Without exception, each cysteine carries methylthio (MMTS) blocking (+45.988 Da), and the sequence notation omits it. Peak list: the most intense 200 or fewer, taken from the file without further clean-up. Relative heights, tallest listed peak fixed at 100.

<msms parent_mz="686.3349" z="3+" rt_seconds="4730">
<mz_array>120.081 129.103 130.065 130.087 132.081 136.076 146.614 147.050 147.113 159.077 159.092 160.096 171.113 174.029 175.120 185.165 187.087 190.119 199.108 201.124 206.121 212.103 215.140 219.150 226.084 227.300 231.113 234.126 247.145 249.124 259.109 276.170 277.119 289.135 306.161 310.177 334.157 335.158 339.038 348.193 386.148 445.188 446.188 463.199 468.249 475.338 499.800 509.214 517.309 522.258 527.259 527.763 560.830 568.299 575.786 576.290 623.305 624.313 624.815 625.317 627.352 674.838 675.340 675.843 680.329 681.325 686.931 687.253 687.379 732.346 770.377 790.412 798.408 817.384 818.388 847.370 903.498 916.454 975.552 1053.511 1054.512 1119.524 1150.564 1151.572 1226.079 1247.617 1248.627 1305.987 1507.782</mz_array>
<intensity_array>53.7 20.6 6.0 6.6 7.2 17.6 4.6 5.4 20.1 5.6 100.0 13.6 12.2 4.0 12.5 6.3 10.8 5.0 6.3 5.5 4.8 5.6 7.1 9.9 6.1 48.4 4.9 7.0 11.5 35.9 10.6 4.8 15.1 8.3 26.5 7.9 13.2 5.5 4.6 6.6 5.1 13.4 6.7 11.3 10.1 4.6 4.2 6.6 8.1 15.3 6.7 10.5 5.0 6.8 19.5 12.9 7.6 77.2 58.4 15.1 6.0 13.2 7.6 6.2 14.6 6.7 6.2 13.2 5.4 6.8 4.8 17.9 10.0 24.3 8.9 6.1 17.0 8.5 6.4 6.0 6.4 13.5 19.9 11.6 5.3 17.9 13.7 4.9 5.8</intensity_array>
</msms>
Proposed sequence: EFWFVTPPHVHPDASYK (almost certain, 99%)
Molecular formula: C100H133N23O25 | Theoretical neutral mass: 2055.9843 Da | Precursor error: -0.7 ppm | Intensity explained: 68% | Cleavages seen: 13 of 16 | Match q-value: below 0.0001 | Measured neutral mass: 2055.983 Da | Order not fixed by the main ion series: E1-F2, F4-V5, P12-D13
Fragment assignments: 147.113 [y1+ +K], 310.177 [y2+ +Y], 199.108 [y3++ +S], 468.249 [y4+ +A], 680.329 [y6+ +PD], 817.384 [y7+ +H], 916.454 [y8+ +V], 1053.511 [y9+ +H], 527.259 [y9++], 1150.564 [y10+ +P], 575.786 [y10++], 1247.617 [y11+ +P], 624.313 [y11++], 674.838 [y12++ +T], 277.119 [b2+ +EF], 463.199 [b3+ +W], 129.103 [y1-H2O+], 130.087 [y1-NH3+], 259.109 [b2-H2O+], 445.188 [b3-H2O+], 249.124 [a2+], 159.077 [int. AS], 201.124 [int. VT], 219.150 [int. FV-CO], 247.145 [int. FV], 306.161 [int. FW-CO], 334.157 [int. FW], 348.193 [int. FVT], 568.299 [int. PPHVH], 120.081 [imm. F], 136.076 [imm. Y], 159.092 [imm. W], 160.096 [imm. W iso1], 335.158 [int. FW iso1], 446.188 [b3-H2O+ iso1], 576.290 [y10++ iso1], 624.815 [y11++ iso1], 625.317 [y11++ iso2], 675.340 [y12++ iso1], 675.843 [y12++ iso2], 818.388 [y7+ iso1], 1054.512 [y9+ iso1], 1151.572 [y10+ iso1], 1248.627 [y11+ iso1]

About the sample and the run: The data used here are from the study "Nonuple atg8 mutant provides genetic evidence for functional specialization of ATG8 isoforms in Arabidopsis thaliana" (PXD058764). Biological source: Arabidopsis thaliana. The sample: strain: Col-0; material: seedlings, 7-day-old; extract: streptavidin pull-down of biotinylated proteins, on-bead trypsin digest. The peptides come from proteins digested with trypsin. Recorded with HCD fragmentation (instrument: Orbitrap Exploris 480).